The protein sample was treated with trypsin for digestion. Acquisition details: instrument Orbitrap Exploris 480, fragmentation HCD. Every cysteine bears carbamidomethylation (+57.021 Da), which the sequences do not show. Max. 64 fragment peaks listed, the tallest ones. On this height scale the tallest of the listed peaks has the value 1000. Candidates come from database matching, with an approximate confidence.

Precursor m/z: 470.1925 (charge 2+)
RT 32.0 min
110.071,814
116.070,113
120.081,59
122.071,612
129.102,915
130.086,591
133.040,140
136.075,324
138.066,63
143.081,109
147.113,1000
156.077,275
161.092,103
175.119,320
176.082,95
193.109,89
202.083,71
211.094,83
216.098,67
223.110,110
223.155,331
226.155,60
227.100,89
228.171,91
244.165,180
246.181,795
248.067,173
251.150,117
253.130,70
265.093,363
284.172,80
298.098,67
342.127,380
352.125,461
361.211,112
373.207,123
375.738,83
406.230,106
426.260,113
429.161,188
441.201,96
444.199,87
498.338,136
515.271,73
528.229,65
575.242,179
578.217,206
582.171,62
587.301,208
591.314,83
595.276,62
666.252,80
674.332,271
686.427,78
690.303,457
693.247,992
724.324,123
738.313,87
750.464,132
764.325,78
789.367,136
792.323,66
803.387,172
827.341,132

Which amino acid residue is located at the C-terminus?
Lysine, i.e. K.

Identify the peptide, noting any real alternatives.
1) GGSYMCHK, 98%

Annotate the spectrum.
y1 147.11; y2 284.17; y3 444.20; y4 575.24; y5 738.31; b3 202.08; y1-18 129.10; y1-17 130.09; H immonium 110.07; Y immonium 136.08

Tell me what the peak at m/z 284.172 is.
m/z 284.172 is assigned as y2, that is, the last 2 residues (HK), charge 1+.

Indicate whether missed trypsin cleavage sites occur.
Zero missed sites.